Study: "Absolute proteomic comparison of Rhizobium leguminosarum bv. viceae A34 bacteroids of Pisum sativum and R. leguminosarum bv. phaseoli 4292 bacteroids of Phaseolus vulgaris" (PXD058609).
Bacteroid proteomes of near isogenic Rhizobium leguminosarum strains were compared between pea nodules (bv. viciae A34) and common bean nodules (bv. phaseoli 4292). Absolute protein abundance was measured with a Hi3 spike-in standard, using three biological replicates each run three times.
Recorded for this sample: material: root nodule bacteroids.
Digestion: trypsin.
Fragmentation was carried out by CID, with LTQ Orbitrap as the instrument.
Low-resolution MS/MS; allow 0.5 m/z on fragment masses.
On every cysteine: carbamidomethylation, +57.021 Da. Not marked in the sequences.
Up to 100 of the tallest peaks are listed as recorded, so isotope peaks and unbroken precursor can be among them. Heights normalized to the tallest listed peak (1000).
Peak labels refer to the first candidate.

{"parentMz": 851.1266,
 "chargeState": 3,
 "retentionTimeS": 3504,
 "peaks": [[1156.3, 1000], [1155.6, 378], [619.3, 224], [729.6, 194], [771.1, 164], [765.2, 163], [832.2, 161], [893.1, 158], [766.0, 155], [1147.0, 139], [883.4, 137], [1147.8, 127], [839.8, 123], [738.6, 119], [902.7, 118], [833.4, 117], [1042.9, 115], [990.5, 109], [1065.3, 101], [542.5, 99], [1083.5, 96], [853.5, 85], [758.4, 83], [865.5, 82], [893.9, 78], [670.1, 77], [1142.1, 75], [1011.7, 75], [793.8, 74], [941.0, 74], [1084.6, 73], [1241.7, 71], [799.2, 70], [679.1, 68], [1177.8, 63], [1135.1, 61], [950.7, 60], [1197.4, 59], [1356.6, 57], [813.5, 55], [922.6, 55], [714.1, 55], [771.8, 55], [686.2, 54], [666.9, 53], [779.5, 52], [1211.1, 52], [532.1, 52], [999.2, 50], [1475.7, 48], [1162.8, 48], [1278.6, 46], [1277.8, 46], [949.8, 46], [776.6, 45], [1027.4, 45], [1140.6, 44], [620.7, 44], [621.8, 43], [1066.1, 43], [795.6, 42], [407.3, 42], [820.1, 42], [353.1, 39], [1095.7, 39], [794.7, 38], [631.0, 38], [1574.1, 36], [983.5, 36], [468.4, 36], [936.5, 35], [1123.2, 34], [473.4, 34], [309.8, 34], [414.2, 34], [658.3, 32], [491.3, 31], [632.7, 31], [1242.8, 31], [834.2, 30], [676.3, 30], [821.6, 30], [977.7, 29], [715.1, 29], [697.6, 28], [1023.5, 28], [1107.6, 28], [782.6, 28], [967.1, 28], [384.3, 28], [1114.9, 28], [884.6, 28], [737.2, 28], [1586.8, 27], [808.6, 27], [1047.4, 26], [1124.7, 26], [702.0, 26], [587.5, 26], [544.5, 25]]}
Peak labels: 619.3 [y6] | 865.5 [y8 +FV] | 922.6 [y9 +G] | 1356.6 [y13] | 679.1 [y13 2+] | 765.2 [y15 2+ +TA] | 893.1 [y18 2+ +AQG] | 999.2 [y20 2+ +VI] | 1042.9 [y21 2+ +S] | 738.6 [y22 3+ +E] | 1155.6 [y23 2+ +P] | 771.1 [y23 3+] | 468.4 [b4] | 1023.5 [b10] | 1124.7 [b11 +T] | 967.1 [b19 2+] | 990.5 [y20-NH3 2+ or y20-H2O 2+] | 1147.0 [y23-H2O 2+ or y23-NH3 2+]
Best match: LKPESVIAQGTAPHTVGFVEAQGSK
Confidence in the match: confident, 99%
PTMs: none
Theoretical neutral mass: 2550.3442 Da
Share of listed intensity explained: 26%
Backbone bonds with an ion: 11 of 24
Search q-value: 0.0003
Measured neutral mass: 2550.358 Da
Order taken from the database: L1-K2, V6-I7, A8-G10, P13-V16, F18-V19, E20-K25